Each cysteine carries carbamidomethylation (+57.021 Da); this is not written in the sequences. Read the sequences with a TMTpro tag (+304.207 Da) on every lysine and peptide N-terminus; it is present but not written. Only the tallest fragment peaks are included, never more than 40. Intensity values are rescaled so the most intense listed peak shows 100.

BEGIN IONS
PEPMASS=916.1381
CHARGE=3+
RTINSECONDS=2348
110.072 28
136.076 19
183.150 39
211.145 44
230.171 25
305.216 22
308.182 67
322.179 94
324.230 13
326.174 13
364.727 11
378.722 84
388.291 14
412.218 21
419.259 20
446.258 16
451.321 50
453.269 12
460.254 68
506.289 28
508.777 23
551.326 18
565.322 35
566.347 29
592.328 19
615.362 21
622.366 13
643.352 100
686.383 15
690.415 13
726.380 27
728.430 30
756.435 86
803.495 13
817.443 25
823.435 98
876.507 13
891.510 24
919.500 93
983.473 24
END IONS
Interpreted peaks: 451.32 (y1) | 566.35 (y2) | 726.38 (y3) | 823.44 (y4) | 412.22 (y4(2+)) | 983.47 (y5) | 419.26 (b1) | 506.29 (b2) | 643.35 (b3) | 322.18 (b3(2+)) | 756.44 (b4) | 378.72 (b4(2+)) | 919.50 (b5) | 460.25 (b5(2+)) | 508.78 (b6(2+)) | 565.32 (b7(2+)) | 686.38 (b9(2+)) | 891.51 (a5) | 183.15 (int(PL-CO)) | 211.15 (int(PL)) | 324.23 (int(PLI)) | 453.27 (int(PLIE)) | 110.07 (Imm-H) | 136.08 (Imm-Y) | 305.22 (whole tag)
Plausible peptides:
* NSHLYPLIETQYCPCDK, probability 99%
Theoretical neutral mass: 2745.3752 Da
Matched intensity: 78%
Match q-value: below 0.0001
Observed mass: 2745.392 Da
Stretches of unproven order: I8-E9, T10-Y12

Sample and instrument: Species: Mus musculus. Proteolysis: trypsin. Data acquired on Orbitrap Fusion Lumos.